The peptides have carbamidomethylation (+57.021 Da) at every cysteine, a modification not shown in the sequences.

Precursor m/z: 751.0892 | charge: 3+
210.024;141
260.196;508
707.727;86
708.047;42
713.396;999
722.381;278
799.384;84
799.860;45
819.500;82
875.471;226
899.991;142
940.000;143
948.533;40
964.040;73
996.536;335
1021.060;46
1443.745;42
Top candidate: IPNKNIKPFGGHEFGLIEIK
How sure: highly likely
Mods: none
Elemental formula: C106H167N27O27
Precursor error: -3.0 ppm
Cleavages seen: 9 of 19
Residues whose order the peaks leave open: N5-K7, P8-H12, F14-L16, I17-E18, I19-K20
Assigned peaks:
210.024;141 ?
260.196;508 y2+
707.727;86 ?
708.047;42 ?
713.396;999 y19+++
722.381;278 y13++
799.384;84 ?
799.860;45 ?
819.500;82 y7+
875.471;226 b16++
899.991;142 y16++
940.000;143 ?
948.533;40 y8+
964.040;73 y17++
996.536;335 b18++
1021.060;46 y18++
1443.745;42 y13+

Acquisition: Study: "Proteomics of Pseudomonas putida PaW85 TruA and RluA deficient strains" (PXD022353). Organism: Pseudomonas putida KT2440. Sample details: strain: PaW85 (KT2440 isogenic); material: whole cells; genotype: truA deletion; medium: M9 glucose + casamino acids; time: mid-log phase. Proteolysis was carried out with trypsin. The mass spectrometer was LTQ Orbitrap XL.